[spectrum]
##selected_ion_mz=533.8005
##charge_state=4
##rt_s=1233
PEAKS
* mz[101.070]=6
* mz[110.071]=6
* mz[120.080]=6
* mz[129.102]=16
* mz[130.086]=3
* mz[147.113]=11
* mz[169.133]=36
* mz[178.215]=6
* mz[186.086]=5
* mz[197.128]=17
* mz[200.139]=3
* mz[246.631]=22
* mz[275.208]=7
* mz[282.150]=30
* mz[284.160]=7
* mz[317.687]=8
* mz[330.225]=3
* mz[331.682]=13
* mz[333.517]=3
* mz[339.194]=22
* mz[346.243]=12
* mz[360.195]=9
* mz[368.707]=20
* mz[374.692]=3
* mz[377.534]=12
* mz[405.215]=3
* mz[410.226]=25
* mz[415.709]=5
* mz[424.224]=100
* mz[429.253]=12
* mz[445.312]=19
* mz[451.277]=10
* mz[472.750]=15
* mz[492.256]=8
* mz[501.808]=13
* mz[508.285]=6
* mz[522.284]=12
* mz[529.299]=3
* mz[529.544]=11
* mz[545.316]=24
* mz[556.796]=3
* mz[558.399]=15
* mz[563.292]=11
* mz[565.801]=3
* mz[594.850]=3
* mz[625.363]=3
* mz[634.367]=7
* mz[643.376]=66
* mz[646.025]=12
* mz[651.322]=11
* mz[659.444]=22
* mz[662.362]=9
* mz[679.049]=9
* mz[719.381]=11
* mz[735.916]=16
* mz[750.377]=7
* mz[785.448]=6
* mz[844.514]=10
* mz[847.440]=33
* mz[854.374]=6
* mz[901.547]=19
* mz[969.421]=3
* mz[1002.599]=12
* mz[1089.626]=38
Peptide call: PVASHAVGQPVSTGGQTLVAKK
Est. probability: 0.99
Other possibilities: none found
Chemical formula: C93H158N28O29 | Monoisotopic mass: 2131.1750 Da | Matched intensity: 81% | Bond coverage: 17 of 21 | Measured neutral mass: 2131.173 Da | Termini: one end was not made by the enzyme | Order not fixed by the main ion series: A3-H5, G14-Q16
Fragment annotation:
101.070: imm. Q
110.071: imm. H
129.102: y1-H2O+
130.086: y1-NH3+
147.113: y1+
169.133: a2+
186.086: int. GQ
197.128: b2+
200.139: int. AK
246.631: b5++
275.208: y2+
282.150: b6++
284.160: int. PVS
330.225: y6++
331.682: b7++
346.243: y3+
360.195: b8++
415.709: b9-NH3++
424.224: b9++
429.253: y13+++
445.312: y4+
451.277: y9++
472.750: b10++
492.256: b5+
522.284: b11++
529.299: precursor-H2O++++
529.544: precursor-NH3++++
545.316: y11++
556.796: b12-H2O++
558.399: y5+
563.292: b6+
565.801: b12++
594.850: y12++
634.367: y13-H2O++
643.376: y13++
646.025: y20+++
659.444: y6+
662.362: b7+
679.049: y21+++
719.381: b8+
735.916: y15++
785.448: y16++
847.440: b9+
901.547: y9+
1002.599: y10+
1089.626: y11+

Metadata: Sample details: run type: standard; material: synthetic tryptic peptide pool. Instrument: Orbitrap Fusion ETD, HCD. Source: synthetic peptides.